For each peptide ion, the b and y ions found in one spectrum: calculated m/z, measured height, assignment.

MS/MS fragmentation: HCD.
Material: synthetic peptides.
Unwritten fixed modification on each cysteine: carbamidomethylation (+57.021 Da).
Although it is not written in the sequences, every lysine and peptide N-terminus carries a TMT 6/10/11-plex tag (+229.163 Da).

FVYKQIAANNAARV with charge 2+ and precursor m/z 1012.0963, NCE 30
377.239 81 b1
476.307 88 b2
639.370 31 b3
644.347 25 y6
692.915 19 y11^2
715.385 31 y7
774.446 50 y12^2
786.422 50 y8
804.469 31 b10^2
823.981 38 y13^2
839.988 44 b11^2
875.506 19 b12^2
899.506 31 y9
953.557 100 b13^2
996.628 56 b4
1027.564 50 y10
1124.687 31 b5
1237.771 31 b6
1308.808 25 b7
1379.845 12 b8
1384.822 25 y11
1547.885 38 y12

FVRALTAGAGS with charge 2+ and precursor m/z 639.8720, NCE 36
106.050 22 y1
163.071 65 y2
234.108 11 y3
291.130 11 y4
362.167 9 y5
377.239 25 b1
408.768 15 b5^2
459.292 27 b6^2
463.215 4 y6
476.307 15 b2
494.811 25 b7^2
523.321 100 b8^2
558.840 87 b9^2
587.351 87 b10^2
632.408 8 b3
703.445 4 b4
803.437 9 y9
816.529 8 b5
902.505 18 y10
917.577 9 b6
988.614 9 b7
1045.636 22 b8
1116.673 9 b9
1173.694 3 b10

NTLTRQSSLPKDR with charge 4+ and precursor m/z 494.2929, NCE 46
175.119 100 y1
290.146 7 y2
344.213 37 b1
372.732 11 y4^2
408.250 10 b5^2
429.274 4 y5^2
445.261 71 b2
472.280 6 b6^2
472.790 7 y6^2
472.942 1 y10^3
515.796 9 b7^2
516.306 14 y7^2
544.319 5 y12^3
558.345 26 b3
559.312 15 b8^2
562.342 1 b11^3
580.335 8 y8^2
600.684 5 b12^3
615.854 5 b9^2
658.386 5 y9^2
659.393 11 b4
664.380 2 b10^2
744.457 9 y4
944.573 2 y6
1031.605 3 y7
1117.616 2 b8

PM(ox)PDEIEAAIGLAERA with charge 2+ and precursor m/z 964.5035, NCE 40
246.156 85 y2
327.223 18 b1
375.199 16 y3
446.236 17 y4
474.258 40 b2
559.320 11 y5
616.341 35 y6
679.352 2 y13^2
686.338 15 b4
729.425 20 y7
800.462 40 y8
815.381 30 b5
871.500 84 y9
928.465 15 b6
1000.542 23 y10
1057.507 10 b7
1113.626 41 y11
1128.544 9 b8
1199.582 12 b9
1242.669 100 y12
1312.666 5 b10
1357.696 6 y13
1369.687 2 b11
1454.749 63 y14

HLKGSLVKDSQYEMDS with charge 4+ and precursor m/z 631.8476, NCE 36
106.050 9 y1
221.077 19 y2
352.117 3 y3
365.574 2 b6^3
367.229 3 b1
398.597 3 b7^3
419.289 3 b3^2
447.800 2 b4^2
491.316 5 b5^2
517.683 13 b8^3
547.858 5 b6^2
556.025 32 b9^3
585.036 16 b10^3
597.392 3 b7^2
627.722 82 b11^3
682.077 44 b12^3
725.091 100 b13^3
768.771 9 b14^3
807.113 14 b15^3
833.535 1 b9^2
941.080 3 b11^2

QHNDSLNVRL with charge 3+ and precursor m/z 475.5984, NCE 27
132.102 3 y1
248.147 26 b2^2
288.203 5 y2
305.169 53 b3^2
307.703 1 y5^2
358.229 13 b1
362.682 100 b4^2
387.271 8 y3
406.198 46 b5^2
462.740 5 b6^2
465.754 3 y8^2
495.288 40 b2
501.314 54 y4
519.762 8 b7^2
534.283 4 y9^2
569.296 1 b8^2
609.331 2 b3
614.398 31 y5
701.430 45 y6
724.358 2 b4
811.390 3 b5
816.457 29 y7
930.500 10 y8

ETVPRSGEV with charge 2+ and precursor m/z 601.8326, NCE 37
118.086 4 y1
359.213 35 b1
406.745 35 b5^2
460.260 30 b2
478.772 4 b7^2
543.293 52 b8^2
559.329 100 b3
644.336 26 y6
743.405 9 y7
844.452 35 y8